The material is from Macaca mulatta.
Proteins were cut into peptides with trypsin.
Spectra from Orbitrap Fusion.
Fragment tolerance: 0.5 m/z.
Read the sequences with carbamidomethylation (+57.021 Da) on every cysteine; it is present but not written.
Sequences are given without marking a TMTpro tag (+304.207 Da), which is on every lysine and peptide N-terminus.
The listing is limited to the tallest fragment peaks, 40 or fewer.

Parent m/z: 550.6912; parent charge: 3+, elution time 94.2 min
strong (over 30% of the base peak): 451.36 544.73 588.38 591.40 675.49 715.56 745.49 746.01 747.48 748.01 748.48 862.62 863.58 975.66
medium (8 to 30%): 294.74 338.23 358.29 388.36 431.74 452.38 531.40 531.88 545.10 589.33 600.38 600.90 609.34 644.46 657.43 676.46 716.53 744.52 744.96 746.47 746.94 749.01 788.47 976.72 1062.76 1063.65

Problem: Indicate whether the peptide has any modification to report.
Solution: Nope.

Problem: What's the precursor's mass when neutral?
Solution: 1649.052 Da; that is (m/z − 1.00728) times 3.

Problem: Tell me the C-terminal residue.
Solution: Lysine, symbol K.

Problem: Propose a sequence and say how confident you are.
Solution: ILIAFISHK
How sure: confident

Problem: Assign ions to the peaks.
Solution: y2 2+ at 294.74, y3 2+ at 338.23, b4 2+ at 358.29, b5 2+ at 431.74, y1 at 451.36, y1 iso1 at 452.38, b2 at 531.40, b7 2+ at 531.88, precursor-H2O 3+ at 544.73, y2 at 588.38, y2 iso1 at 589.33, b8-H2O 2+ at 591.40, b8 2+ at 600.38, b3 at 644.46, y3-H2O at 657.43, y3 at 675.49, y3 iso1 at 676.46, b4 at 715.56, b4 iso1 at 716.53, y4 at 788.47, b5 at 862.62, b5 iso1 at 863.58, b6 at 975.66, b6 iso1 at 976.72, b7 at 1062.76, b7 iso1 at 1063.65

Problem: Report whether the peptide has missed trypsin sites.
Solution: Missed sites: 0.

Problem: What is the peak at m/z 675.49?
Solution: The peak at m/z 675.49 is assigned to y3, which represents the last 3 residues (SHK), charge 1+.